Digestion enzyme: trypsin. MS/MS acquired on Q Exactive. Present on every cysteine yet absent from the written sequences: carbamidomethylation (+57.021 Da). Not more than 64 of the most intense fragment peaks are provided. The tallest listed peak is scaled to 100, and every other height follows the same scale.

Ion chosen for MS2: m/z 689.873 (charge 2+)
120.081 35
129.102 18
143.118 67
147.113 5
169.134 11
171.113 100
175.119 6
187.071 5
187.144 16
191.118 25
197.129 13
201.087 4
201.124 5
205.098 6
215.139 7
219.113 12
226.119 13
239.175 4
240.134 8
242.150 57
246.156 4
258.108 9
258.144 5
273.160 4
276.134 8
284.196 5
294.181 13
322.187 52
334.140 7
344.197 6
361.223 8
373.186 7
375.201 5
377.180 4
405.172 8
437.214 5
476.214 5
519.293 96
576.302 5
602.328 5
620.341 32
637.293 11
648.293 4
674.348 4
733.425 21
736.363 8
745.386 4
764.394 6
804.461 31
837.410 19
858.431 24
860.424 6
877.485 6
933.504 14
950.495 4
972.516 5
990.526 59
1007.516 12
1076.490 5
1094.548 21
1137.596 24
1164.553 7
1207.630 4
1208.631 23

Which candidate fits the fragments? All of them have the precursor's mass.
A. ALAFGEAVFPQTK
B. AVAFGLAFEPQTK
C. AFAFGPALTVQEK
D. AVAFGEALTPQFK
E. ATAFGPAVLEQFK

Answer: D, AVAFGEALTPQFK. Matching the b and y ions to the spectrum gives 2 for A, 8 for B, 3 for C, 12 for D and 2 for E.

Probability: 99%
Identified fragments: {"imm F": 120.08, "y1-H2O": 129.10, "a2": 143.12, "y1": 147.11, "b2": 171.11, "int(GE)": 187.07, "int(LT-CO)": 187.14, "int(AF-CO)": 191.12, "int(LT-H2O)": 197.13, "int(EA)": 201.09, "int(FG)": 205.10, "int(LT)": 215.14, "int(AF)": 219.11, "int(PQ)": 226.12, "b3": 242.15, "int(GEA)": 258.11, "int(QF)": 276.13, "y2": 294.18, "int(FGE)": 334.14, "int(PQF)": 373.19, "int(VAFG)": 375.20, "y4": 519.29, "y5-H2O": 602.33, "y5": 620.34, "y6": 733.43, "y7": 804.46, "y8": 933.50, "y9-H2O": 972.52, "y9": 990.53, "y10": 1137.60, "y11": 1208.63}
Likely co-fragmented peptide: IAAEHLEIISEDAEDLAAR/3 at m/z 689.35, with y1 175.12, y2 246.16, y6 674.35, y7 745.39, b7 764.39, y10 1076.49